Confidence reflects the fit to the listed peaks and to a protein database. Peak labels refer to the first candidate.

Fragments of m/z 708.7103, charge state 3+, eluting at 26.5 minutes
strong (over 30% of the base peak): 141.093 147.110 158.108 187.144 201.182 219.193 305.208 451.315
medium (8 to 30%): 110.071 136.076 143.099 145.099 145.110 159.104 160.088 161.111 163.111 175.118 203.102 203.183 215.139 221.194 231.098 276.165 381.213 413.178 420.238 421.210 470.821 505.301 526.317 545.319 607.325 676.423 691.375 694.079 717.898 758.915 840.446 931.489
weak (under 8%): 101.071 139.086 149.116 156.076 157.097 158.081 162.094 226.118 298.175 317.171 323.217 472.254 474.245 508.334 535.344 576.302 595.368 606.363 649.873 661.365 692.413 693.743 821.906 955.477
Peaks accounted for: 451.315 (y1); 470.821 (y3(2+)); 535.344 (y4(2+)); 649.873 (y6(2+)); 758.915 (y8(2+)); 840.446 (y9(2+)); 955.477 (y11(2+)); 215.139 (b2); 298.175 (b3-H2O); 187.144 (a2); 136.076 (imm Y)
Best hit: TITEYSMNDEGK[+304.2054]K[+304.2054]
Certainty: strong
Modifications: an iTRAQ 8-plex tag on K12 and an iTRAQ 8-plex tag on K13 | Molecular formula: C77[13C]14H150N22[15N]2O31S | Precursor error: +2.9 ppm | Share of listed intensity explained: 23% | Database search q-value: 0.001 | From protein: Eukaryotic translation initiation factor 3 subunit G (C7M84_022326, A0A3R7QN85) | Residues: 37-49 | Species: Penaeus vannamei | Measured neutral mass: 2123.109 Da | Residues the ladder does not order: T1-I2, T3-E4, S6-M7, N8-D9, G11-K12

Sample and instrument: The sample is from Penaeus vannamei. Sample conditions: material: hepatopancreas; treatment: white spot syndrome virus infection; time: 12 h post infection. Digest: trypsin. Source instrument: Q Exactive HF.